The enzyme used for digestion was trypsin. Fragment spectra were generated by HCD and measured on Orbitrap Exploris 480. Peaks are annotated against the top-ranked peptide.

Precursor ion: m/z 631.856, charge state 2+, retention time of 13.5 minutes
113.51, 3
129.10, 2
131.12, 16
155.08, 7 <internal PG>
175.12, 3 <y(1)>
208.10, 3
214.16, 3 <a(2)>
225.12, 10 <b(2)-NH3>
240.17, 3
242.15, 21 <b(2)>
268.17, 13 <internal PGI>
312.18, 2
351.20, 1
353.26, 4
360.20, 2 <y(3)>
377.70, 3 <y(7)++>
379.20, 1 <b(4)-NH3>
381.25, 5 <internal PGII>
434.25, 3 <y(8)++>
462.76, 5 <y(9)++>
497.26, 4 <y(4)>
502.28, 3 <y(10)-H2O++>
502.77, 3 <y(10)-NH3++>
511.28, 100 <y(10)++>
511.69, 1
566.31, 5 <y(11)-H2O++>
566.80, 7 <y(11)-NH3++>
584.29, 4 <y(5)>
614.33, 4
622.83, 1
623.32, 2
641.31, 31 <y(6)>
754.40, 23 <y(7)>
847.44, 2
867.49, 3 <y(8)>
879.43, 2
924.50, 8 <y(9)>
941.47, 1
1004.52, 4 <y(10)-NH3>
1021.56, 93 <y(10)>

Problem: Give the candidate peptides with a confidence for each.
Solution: LQPGIIGSHANR
Confidence: 99%

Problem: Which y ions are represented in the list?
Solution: y1, y3, y4, y5, y6, y7, y8, y9 and y10.

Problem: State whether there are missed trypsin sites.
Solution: None were missed.

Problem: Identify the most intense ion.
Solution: The ion observed at m/z 511.28 is y(10)++. It represents the last 10 residues (PGIIGSHANR), charge 2+.